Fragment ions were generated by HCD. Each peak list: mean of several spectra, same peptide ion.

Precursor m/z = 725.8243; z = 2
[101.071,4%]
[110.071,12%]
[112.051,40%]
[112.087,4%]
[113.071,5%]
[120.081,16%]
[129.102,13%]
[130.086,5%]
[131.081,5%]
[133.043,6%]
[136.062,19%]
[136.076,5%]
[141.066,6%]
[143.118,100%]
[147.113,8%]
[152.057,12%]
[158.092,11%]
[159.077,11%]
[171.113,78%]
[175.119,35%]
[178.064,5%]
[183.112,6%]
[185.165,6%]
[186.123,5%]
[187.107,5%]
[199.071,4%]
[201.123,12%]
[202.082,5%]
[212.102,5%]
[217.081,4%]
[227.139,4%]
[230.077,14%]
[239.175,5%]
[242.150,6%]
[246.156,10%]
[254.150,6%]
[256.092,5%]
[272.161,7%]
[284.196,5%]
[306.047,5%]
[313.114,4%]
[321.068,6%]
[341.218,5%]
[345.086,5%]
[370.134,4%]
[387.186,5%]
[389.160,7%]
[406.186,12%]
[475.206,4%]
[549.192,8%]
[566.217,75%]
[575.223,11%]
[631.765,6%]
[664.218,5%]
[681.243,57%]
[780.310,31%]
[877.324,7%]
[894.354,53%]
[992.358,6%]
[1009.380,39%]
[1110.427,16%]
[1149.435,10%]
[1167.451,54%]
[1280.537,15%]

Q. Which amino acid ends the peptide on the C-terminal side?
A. Arginine, symbol R.

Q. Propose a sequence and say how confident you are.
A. AVIGTN[+0.9840]NVDC[+57.0215]C[+57.0215]AR
Reliability: 0.99

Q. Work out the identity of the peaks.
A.
- imm. R-NH3, 112.087
- internal GT-CO, 131.081
- imm. C(cam), 133.043
- internal GT-H2O, 141.066
- a2, 143.118
- y1-NH3, 158.092
- internal GT, 159.077
- b2, 171.113
- y1, 175.119
- internal TN[+0.9840]-H2O, 199.071
- internal N[+0.9840]N-CO, 202.082
- internal TN[+0.9840], 217.081
- internal N[+0.9840]N, 230.077
- y2, 246.156
- internal IGT-H2O, 254.150
- internal IGT, 272.161
- b3, 284.196
- internal C[+57.0215]C[+57.0215], 321.068
- b4, 341.218
- internal IGTN[+0.9840], 387.186
- y3-NH3, 389.160
- y3, 406.186
- y4-NH3, 549.192
- y4, 566.217
- y10-H2O++, 575.223
- y11-H2O++, 631.765
- y5-NH3, 664.218
- y5, 681.243
- y6, 780.310
- y7-NH3, 877.324
- y7, 894.354
- y8-NH3, 992.358
- y8, 1009.380
- y9, 1110.427
- y10-H2O, 1149.435
- y10, 1167.451
- y11, 1280.537

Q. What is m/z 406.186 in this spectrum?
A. The identity of the m/z 406.186 peak is y3: the last 3 residues (CAR), charge 1+.

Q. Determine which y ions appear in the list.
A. y1, y2, y3, y4, y5, y6, y7, y8, y9, y10 and y11.